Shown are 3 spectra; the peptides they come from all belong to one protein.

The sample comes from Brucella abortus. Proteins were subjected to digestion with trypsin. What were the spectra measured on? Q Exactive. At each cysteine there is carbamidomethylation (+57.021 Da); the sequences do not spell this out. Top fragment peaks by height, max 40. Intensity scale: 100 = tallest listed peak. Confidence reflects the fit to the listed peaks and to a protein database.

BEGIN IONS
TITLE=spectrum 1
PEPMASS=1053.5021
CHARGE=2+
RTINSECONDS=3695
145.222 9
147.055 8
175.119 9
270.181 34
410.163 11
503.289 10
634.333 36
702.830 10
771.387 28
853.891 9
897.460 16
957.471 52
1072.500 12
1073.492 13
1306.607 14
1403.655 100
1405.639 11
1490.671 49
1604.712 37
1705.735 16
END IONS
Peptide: LGVMTNSPSFDWHMTNLR (confident)
Fragment annotation: 175.119 (y1+), 270.181 (b3+), 503.289 (y4+), 634.333 (y5+), 771.387 (y6+), 957.471 (y7+), 1072.500 (y8+), 1306.607 (y10+), 1403.655 (y11+), 1490.671 (y12+), 1604.712 (y13+)

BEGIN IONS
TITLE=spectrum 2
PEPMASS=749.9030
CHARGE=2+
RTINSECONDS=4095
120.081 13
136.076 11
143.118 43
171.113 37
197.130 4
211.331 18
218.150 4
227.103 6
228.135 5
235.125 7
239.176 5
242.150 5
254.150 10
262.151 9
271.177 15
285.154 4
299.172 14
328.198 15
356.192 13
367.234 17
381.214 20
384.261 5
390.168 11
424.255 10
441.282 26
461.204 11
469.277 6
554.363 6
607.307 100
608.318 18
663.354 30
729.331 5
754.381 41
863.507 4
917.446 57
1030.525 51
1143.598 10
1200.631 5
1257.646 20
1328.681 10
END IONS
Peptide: GLAGGLLYFPEYAK (confident)
Fragment annotation: 120.081 (imm(F)), 136.076 (imm(Y)), 143.118 (a2+), 171.113 (b2+), 218.150 (y2+), 227.103 (internal-PE), 228.135 (internal-GGL), 242.150 (b3+), 271.177 (a4+), 299.172 (b4+), 328.198 (a5+), 356.192 (b5+), 381.214 (y3+), 390.168 (internal-PEY), 441.282 (a6+), 461.204 (internal-PEYA), 469.277 (b6+), 607.307 (y5+), 754.381 (y6+), 917.446 (y7+), 1030.525 (y8+), 1143.598 (y9+), 1200.631 (y10+), 1257.646 (y11+), 1328.681 (y12+)

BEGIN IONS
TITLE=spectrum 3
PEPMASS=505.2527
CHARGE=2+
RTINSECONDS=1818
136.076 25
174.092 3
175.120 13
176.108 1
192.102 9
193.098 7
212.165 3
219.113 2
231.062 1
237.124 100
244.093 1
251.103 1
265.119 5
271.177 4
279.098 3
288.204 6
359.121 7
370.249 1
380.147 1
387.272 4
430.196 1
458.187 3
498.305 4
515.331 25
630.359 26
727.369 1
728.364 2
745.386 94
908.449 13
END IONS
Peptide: TYDDQVLR (confident)
Fragment annotation: 136.076 (imm(Y)), 175.120 (y1+), 231.062 (internal-DD), 237.124 (a2+), 244.093 (internal-DQ), 251.103 (internal-YD-CO), 265.119 (b2+), 271.177 (y2-NH3+), 279.098 (internal-YD), 288.204 (y2+), 359.121 (internal-DDQ), 370.249 (y3-NH3+), 380.147 (b3+), 387.272 (y3+), 458.187 (internal-DDQV), 498.305 (y4-NH3+), 515.331 (y4+), 630.359 (y5+), 727.369 (y6-H2O+), 728.364 (y6-NH3+), 745.386 (y6+), 908.449 (y7+)

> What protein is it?
Choloylglycine hydrolase family protein (BruAb1_1463, Q57C43).

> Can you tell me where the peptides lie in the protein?
GLAGGLLYFPEYAK (112-125), LGVMTNSPSFDWHMTNLR (208-225), TYDDQVLR (330-337).

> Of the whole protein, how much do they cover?
40/367 residues (11%).